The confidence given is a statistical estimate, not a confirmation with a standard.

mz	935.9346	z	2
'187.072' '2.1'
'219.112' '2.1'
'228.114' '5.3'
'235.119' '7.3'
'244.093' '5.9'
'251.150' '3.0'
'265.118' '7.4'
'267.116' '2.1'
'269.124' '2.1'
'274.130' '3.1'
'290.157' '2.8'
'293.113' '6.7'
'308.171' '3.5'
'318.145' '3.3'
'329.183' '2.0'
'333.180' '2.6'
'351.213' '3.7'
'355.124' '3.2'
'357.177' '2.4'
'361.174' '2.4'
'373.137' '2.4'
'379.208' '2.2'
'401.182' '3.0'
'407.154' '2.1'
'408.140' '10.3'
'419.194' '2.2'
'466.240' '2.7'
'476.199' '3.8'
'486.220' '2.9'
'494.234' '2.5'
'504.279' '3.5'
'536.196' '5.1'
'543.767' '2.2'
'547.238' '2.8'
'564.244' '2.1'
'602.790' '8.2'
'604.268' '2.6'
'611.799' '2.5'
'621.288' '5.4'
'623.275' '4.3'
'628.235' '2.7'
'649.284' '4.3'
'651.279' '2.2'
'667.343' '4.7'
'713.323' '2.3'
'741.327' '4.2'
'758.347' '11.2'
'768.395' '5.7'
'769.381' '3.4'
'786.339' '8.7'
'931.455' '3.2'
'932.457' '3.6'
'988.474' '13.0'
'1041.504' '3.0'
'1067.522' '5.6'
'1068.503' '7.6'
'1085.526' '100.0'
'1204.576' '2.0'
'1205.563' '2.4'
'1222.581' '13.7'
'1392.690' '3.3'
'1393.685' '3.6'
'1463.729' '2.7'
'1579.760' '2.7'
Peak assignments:
187.072 → int. DA
235.119 → int. HP
244.093 → int. DAG
251.150 → int. LH
265.118 → a2+
293.113 → b2+
308.171 → int. GLH
318.145 → int. PGY
357.177 → int. DAGL
373.137 → int. EDAG
379.208 → int. AGLH
408.140 → b3+
419.194 → int. PGYT
486.220 → y8-NH3++
504.279 → y4+
536.196 → b5+
602.790 → y10-H2O++
611.799 → y10++
621.288 → a6+
649.284 → b6+
667.343 → y5+
758.347 → a7+
768.395 → y6+
786.339 → b7+
931.455 → y7+
932.457 → y7+ isotope
988.474 → y8+
1067.522 → y9-H2O+
1068.503 → y9-NH3+
1085.526 → y9+
1204.576 → y10-H2O+
1205.563 → y10-NH3+
1222.581 → y10+
1392.690 → y12+
1393.685 → y12+ isotope
1463.729 → y13+
Interpretation: YEDAGLHPGYTYSLER
How sure: 0.99
PTMs: none | Error: +0.7 ppm | Explained intensity: 78% | Observed mass: 1869.855 Da

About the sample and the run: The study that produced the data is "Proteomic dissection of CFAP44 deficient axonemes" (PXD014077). Material from Leishmania mexicana MHOM/GT/2001/U1103 was analysed. Recorded for this sample: strain: MHOM/GT/2001/U1103 Cas9 T7; material: flagellar skeletons (axonemes) of promastigotes; genotype: parental (Cas9 T7); extract: detergent- and salt-insoluble flagellar skeleton fraction. Digest: trypsin. Mass spectrometer Q Exactive, fragmentation HCD.